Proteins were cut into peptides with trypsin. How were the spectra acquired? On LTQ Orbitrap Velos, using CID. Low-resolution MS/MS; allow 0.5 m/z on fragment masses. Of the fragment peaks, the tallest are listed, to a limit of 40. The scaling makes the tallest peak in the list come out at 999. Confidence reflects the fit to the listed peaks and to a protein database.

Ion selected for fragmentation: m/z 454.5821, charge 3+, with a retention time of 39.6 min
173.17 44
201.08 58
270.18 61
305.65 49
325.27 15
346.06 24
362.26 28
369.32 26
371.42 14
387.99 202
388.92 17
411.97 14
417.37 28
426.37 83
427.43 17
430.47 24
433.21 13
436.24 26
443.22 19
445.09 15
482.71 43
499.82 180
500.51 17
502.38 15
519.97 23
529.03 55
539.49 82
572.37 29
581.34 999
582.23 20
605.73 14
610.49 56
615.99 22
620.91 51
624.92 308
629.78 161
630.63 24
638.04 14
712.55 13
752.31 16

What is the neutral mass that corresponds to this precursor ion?
1360.724 Da, from (m/z − 1.00728) × 3.

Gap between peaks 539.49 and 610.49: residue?
The gap equals 71.00 and corresponds to alanine (A), which has a residue mass of 71.04.

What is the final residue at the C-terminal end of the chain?
R (arginine).

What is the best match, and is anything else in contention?
LSYFQIAGIHGR
Chance of being right: 0.99

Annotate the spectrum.
m/z 173.17: a2
m/z 201.08: b2
m/z 362.26: y7^2+
m/z 369.32: y3
m/z 387.99: y10^3+
m/z 426.37: y8^2+
m/z 499.82: y9^2+
m/z 539.49: y5
m/z 581.34: y10^2+
m/z 610.49: y6
m/z 615.99: y11-H2O^2+
m/z 624.92: y11^2+

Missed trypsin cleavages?
None present.